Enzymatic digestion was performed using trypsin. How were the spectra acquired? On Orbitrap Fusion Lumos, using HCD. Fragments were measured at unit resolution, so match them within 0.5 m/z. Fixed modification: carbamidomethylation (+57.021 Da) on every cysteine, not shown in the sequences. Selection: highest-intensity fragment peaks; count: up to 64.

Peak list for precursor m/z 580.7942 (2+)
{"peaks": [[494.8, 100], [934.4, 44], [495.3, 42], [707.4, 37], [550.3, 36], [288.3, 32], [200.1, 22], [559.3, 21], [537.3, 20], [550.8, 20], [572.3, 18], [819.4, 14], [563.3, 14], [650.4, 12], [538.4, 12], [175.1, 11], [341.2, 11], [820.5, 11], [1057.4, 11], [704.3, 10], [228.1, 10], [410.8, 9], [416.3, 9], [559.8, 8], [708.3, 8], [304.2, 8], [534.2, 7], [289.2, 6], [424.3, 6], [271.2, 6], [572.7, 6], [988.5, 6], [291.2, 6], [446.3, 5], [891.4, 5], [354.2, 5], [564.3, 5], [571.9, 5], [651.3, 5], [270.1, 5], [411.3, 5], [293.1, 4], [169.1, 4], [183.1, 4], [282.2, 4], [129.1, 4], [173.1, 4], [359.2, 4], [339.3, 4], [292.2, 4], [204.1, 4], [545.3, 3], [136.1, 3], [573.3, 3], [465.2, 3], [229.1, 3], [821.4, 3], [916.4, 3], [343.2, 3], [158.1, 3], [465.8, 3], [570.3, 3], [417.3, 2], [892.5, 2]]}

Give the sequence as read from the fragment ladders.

Precursor m/z 580.7942, charge 2+, neutral mass 1159.574 Da.

The y ions, taken from the C-terminus, build up from water plus a proton (19.018):
y1 175.1: +156.1 = R
y3 359.2: +184.1 = a gap consistent with A + L/I, or P + S
y4 416.3: +57.1 = G
y6 650.4: +234.1 = a gap consistent with A + Y, or F + S, or H + P, or M(+15.99) + S
y7 707.4: +57.0 = G
y8 820.5: +113.1 = L/I
y9 891.4: +70.9 = A
y10 988.5: +97.1 = P
Last y ion to MH+: 172.1 = a gap consistent with A + T, or D + G

b ladder, read from the N-terminal end, beginning with a proton (1.007):
b(n) 173.1: +172.1 = a gap consistent with A + T, or D + G
b(n) 270.1: +97.0 = P
b(n) 341.2: +71.1 = A

From these steps alone: [172.1 Da]PALG[234.1 Da]G[184.1 Da]R. Each L may be isoleucine.

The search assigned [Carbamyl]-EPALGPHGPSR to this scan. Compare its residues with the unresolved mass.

172.1 Da is [Carbamyl]-E, whose residues add up to 172.048.
234.1 Da is PH, whose residues add up to 234.112.
184.1 Da is PS, whose residues add up to 184.085.
Peptide mass: 1159.573 Da (calculated).

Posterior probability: 85%
Annotated peaks:
y1-NH3: 158.1
b1: 173.1
y1: 175.1
b2: 270.1
b3: 341.2
y7++: 354.2
y3: 359.2
y8++: 410.8
y4: 416.3
y4 isotope: 417.3
y9++: 446.3
y10++: 494.8
precursor-H2O++: 571.9
y6: 650.4
y6 isotope: 651.3
y7: 707.4
y7 isotope: 708.3
y8: 820.5
y8 isotope: 821.4
y9: 891.4
y9 isotope: 892.5
y10: 988.5